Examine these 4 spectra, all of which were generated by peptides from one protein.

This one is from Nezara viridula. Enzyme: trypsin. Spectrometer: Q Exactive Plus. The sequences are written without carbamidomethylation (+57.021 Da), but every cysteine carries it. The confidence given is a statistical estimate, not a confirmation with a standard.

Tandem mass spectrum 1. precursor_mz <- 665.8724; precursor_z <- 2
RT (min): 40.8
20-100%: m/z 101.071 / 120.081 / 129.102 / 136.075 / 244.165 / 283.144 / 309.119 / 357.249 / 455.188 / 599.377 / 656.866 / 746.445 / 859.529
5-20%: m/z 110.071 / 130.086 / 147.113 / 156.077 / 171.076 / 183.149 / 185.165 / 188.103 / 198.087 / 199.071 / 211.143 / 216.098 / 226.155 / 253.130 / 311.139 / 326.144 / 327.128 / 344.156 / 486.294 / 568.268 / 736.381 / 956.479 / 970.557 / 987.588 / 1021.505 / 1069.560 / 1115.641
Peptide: QSQQLFLELPK
Certainty: secure, 99%
Fragment matches: 147.11: y1, 244.17: y2, 357.25: y3, 486.29: y4, 599.38: y5, 746.45: y6, 859.53: y7, 987.59: y8, 1115.64: y9, 216.10: b2, 344.16: b3, 129.10: y1-H2O, 130.09: y1-NH3, 226.16: y2-H2O, 970.56: y8-NH3, 198.09: b2-H2O, 199.07: b2-NH3, 326.14: b3-H2O, 327.13: b3-NH3, 455.19: b4-NH3, 568.27: b5-NH3, 956.48: b8-H2O, 1069.56: b9-H2O, 101.07: a1, 188.10: a2, 656.87: prec-H2O^2, 183.15: internal LP-CO, 211.14: internal LP, 120.08: Imm-F

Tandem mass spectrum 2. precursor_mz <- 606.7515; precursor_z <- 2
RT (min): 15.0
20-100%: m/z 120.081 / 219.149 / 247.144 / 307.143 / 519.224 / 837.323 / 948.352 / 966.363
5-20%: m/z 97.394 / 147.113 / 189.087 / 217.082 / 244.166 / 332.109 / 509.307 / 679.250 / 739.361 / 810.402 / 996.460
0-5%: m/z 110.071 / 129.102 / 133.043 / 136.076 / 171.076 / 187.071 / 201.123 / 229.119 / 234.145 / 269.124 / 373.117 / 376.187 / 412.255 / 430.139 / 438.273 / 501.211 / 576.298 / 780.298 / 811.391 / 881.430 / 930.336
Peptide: FVEGTCPDCK
Certainty: probable, 90%
Fragment matches: 147.11: y1, 307.14: y2, 519.22: y4, 679.25: y5, 780.30: y6, 837.32: y7, 966.36: y8, 247.14: b2, 376.19: b3, 129.10: y1-H2O, 501.21: y4-H2O, 948.35: y8-H2O, 219.15: a2, 187.07: internal EG, 201.12: internal VE-CO, 229.12: internal VE, 373.12: internal CPD, 120.08: Imm-F, 133.04: Imm-C(cam)
Probably mixed in: TDDAAYNVESK/2 at m/z 606.77, with 217.08: b2, 234.15: y2, 332.11: b3, 576.30: y5, 739.36: y6, 810.40: y7, 881.43: y8, 996.46: y9

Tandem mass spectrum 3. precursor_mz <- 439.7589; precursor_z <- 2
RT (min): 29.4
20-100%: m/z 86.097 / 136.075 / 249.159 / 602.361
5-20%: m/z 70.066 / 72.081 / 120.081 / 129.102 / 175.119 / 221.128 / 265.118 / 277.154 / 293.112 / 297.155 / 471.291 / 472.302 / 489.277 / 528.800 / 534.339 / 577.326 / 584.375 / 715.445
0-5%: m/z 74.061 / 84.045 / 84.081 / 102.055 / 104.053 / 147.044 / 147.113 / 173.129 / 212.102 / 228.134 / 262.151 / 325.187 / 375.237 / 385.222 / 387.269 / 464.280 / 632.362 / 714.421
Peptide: YILNISR
Certainty: secure, 99%
Fragment matches: 175.12: y1, 262.15: y2, 375.24: y3, 489.28: y4, 602.36: y5, 715.45: y6, 277.15: b2, 249.16: a2, 228.13: internal LN, 86.10: Imm-L/I, 136.08: Imm-Y

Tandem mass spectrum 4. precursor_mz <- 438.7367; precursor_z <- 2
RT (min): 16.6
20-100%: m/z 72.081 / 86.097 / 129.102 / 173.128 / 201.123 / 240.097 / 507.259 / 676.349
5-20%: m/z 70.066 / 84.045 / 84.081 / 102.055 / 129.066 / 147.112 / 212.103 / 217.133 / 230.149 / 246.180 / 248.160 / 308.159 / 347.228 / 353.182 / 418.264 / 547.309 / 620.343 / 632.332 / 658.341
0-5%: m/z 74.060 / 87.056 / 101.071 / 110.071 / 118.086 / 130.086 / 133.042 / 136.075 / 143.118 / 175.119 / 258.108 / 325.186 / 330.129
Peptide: SLEEAVTK
Certainty: secure, 99%
Fragment matches: 147.11: y1, 248.16: y2, 347.23: y3, 418.26: y4, 547.31: y5, 676.35: y6, 201.12: b2, 129.10: y1-H2O, 130.09: y1-NH3, 230.15: y2-H2O, 658.34: y6-H2O, 173.13: a2, 330.13: internal EEA, 72.08: Imm-V, 74.06: Imm-T, 84.05: Imm-E-H2O, 84.08: Imm-K-NH3, 86.10: Imm-L/I, 102.06: Imm-E

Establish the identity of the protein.
Methionine--tRNA ligase, cytoplasmic (NEZAVI_LOCUS15674, A0A9P0HTU9).

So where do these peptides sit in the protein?
FVEGTCPDCK (389-398), QSQQLFLELPK (435-445), YILNISR (696-702), SLEEAVTK (840-847).

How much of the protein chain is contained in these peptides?
The peptides include 36 of the 970 residues of the protein (4%).